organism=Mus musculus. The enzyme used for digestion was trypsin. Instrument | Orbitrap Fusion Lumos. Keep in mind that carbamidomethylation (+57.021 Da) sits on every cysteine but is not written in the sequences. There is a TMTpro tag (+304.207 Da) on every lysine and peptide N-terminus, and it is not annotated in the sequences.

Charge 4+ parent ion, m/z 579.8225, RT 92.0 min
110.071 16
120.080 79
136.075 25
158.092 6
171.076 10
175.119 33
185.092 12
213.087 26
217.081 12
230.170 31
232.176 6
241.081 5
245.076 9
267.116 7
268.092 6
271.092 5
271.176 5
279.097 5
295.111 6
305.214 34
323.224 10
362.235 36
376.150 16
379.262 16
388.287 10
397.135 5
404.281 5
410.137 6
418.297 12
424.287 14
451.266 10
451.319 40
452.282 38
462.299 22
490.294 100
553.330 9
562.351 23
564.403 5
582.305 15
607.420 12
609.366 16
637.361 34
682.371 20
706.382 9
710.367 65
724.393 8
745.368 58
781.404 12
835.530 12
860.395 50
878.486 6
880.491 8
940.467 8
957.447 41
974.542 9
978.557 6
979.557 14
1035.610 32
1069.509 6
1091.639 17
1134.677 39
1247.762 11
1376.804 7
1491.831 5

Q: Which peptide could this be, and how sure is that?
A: GQFSTDELVAEVEKR
Assignment confidence: 99%

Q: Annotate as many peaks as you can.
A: y1 175.119 | y2 607.420 | y4 835.530 | y6 1035.610 | y7 1134.677 | y8 1247.762 | y9 1376.804 | y10 1491.831 | b1 362.235 | b2 490.294 | b3 637.361 | b4 724.393 | b6 940.467 | b7 1069.509 | y1-NH3 158.092 | b4-H2O 706.382 | a2 462.299 | a3 609.366 | Imm-F 120.080 | whole tag 305.214

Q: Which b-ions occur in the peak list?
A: b1, b2, b3, b4, b6 and b7.

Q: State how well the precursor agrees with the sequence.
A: Theoretical m/z 579.8227; mass error -0.4 ppm.